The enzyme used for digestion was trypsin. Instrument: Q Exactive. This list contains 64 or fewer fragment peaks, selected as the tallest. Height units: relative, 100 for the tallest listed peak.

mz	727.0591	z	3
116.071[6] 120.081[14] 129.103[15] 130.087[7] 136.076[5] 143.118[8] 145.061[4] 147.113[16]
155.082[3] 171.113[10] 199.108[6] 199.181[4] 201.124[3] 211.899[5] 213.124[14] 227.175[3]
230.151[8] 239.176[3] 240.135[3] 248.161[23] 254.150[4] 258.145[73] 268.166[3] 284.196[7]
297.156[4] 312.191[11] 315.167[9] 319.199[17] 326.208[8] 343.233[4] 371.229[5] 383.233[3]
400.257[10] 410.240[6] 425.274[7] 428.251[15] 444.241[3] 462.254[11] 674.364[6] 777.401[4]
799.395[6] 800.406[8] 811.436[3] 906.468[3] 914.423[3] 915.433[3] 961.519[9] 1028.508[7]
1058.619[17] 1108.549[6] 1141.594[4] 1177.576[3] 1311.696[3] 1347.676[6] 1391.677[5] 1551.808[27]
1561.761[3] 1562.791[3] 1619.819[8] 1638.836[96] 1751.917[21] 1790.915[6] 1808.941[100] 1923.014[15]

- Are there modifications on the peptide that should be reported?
  Yes, record methylation on E18.

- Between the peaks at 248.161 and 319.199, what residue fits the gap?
  The peaks are 71.038 apart, matching alanine (A) with residue mass 71.037.

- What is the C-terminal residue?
  That is lysine (K).

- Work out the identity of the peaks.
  [(147.113, "y1 +K"), (248.161, "y2 +T"), (319.199, "y3 +A"), (462.254, "y4 +E[+14.0157]"), (1058.619, "y9"), (674.364, "y12++ +SSD"), (1551.808, "y14 +GF"), (1638.836, "y15 +S"), (1751.917, "y16 +I"), (1808.941, "y17 +G"), (961.519, "y18++ +L"), (145.061, "b2 +SG"), (258.145, "b3 +L"), (371.229, "b4 +L"), (428.251, "b5 +G"), (129.103, "y1-H2O"), (130.087, "y1-NH3"), (116.071, "y2-NH3++"), (444.241, "y4-H2O"), (1790.915, "y17-H2O"), (240.135, "b3-H2O"), (410.240, "b5-H2O"), (230.151, "a3"), (343.233, "a4"), (400.257, "a5"), (143.118, "int GL-CO"), (171.113, "int GL"), (199.181, "int LL-CO"), (201.124, "int IS"), (227.175, "int LL"), (284.196, "int GLL"), (315.167, "int GISG"), (120.081, "imm F")]

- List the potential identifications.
  1. SGLLGISGFSSDLRDIVE[+14.0157]ATK, probability 90%

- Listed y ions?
  y1, y2, y3, y4, y9, y12, y14, y15, y16, y17 and y18.

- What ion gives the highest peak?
  Peak at m/z 1808.941, assigned y17: the last 17 residues (GISGFSSDLRDIVEATK), charge 1+.